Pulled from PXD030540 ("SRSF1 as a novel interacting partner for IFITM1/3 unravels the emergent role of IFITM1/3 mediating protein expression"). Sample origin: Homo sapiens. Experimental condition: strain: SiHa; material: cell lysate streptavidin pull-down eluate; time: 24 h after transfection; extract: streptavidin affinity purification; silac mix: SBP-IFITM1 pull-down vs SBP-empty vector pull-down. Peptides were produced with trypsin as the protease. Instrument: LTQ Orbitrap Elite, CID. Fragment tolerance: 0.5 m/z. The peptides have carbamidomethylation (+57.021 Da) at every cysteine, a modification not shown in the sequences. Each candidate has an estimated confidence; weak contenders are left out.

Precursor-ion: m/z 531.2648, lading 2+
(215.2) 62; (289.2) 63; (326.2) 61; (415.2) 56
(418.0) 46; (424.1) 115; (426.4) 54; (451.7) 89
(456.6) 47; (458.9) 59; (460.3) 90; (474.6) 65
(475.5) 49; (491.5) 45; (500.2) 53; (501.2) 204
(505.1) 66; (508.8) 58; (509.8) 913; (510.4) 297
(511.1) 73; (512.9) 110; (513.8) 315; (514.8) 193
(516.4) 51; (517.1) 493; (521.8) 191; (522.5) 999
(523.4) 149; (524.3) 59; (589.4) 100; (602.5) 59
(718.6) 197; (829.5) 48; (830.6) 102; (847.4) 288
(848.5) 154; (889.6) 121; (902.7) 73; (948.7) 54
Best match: LTEEEK[+43.0058]NR (very likely)
PTMs: carbamylation on K6 | Elemental formula: C42H72N14O18 | Monoisotopic mass: 1060.5149 Da | Share of listed intensity explained: 33% | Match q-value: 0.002 | Source protein: Alpha-S2-casein (CSN1S2, P02663) | Protein's organism: Bos taurus | Stretches of unproven order: L1-T2, N7-R8
Peak annotations:
215.2 → b(2)
289.2 → y(2)
326.2 → b(3)-H2O
460.3 → y(3)
522.5 → parent-H2O++
589.4 → y(4)
718.6 → y(5)
829.5 → y(6)-H2O
847.4 → y(6)
848.5 → y(6) iso1